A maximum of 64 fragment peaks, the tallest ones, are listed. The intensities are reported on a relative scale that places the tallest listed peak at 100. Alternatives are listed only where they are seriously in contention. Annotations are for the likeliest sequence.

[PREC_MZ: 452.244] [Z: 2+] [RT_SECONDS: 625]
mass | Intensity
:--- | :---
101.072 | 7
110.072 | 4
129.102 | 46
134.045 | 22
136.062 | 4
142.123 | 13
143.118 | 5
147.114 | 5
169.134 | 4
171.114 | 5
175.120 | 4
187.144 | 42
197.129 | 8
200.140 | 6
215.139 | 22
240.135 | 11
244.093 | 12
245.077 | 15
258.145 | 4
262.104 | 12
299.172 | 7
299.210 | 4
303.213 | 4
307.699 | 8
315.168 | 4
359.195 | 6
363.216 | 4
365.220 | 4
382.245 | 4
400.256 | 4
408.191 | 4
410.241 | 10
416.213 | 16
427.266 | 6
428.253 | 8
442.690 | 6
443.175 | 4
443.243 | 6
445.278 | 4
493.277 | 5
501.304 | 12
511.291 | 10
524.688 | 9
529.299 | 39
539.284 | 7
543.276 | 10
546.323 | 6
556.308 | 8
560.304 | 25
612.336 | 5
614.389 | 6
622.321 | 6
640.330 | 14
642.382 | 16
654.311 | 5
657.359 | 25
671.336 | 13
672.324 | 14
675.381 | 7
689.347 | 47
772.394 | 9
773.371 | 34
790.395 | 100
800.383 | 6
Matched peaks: [(134.045, "y1 +D"), (262.104, "y2 +Q"), (560.304, "y5 +KGI"), (689.347, "y6 +E"), (790.395, "y7 +T"), (215.139, "b2 +IT"), (529.299, "b5 +EKG"), (642.382, "b6 +I"), (244.093, "y2-H2O"), (245.077, "y2-NH3"), (543.276, "y5-NH3"), (671.336, "y6-H2O"), (672.324, "y6-NH3"), (773.371, "y7-NH3"), (197.129, "b2-H2O"), (511.291, "b5-H2O"), (187.144, "a2"), (501.304, "a5"), (614.389, "a6"), (443.243, "precursor-H2O²⁺"), (143.118, "int(GI-CO)"), (171.114, "int(GI)"), (240.135, "int(EK-H2O)"), (258.145, "int(EK)"), (299.172, "int(GIQ)"), (299.210, "int(KGI)"), (315.168, "int(EKG)"), (359.195, "int(TEK)"), (416.213, "int(TEKG)"), (427.266, "int(KGIQ)"), (428.253, "int(EKGI)"), (101.072, "Imm-Q")]
Possible sequences:
- ITEKGIQD (prob. 99%)
Chemical formula: C38H66N10O15
Share of listed intensity explained: 68%
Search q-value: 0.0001
Source protein: DNA repair and recombination protein RadA (radA, P0CW59)
Protein positions: 315-322
Protein's organism: Methanococcus maripaludis
Measured neutral mass: 902.473 Da
Order not fixed by the main ion series: K4-G5

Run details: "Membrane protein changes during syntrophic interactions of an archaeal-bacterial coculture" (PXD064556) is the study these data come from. The study's record names Nitratidesulfovibrio vulgaris str. Hildenborough and Methanococcus maripaludis S2. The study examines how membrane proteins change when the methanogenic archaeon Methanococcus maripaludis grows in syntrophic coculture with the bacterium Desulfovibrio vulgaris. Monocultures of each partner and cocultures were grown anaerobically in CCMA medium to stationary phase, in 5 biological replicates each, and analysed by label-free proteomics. The sample was digested using trypsin. Mass spectrometer: Orbitrap Exploris 480. Fragmentation method: HCD.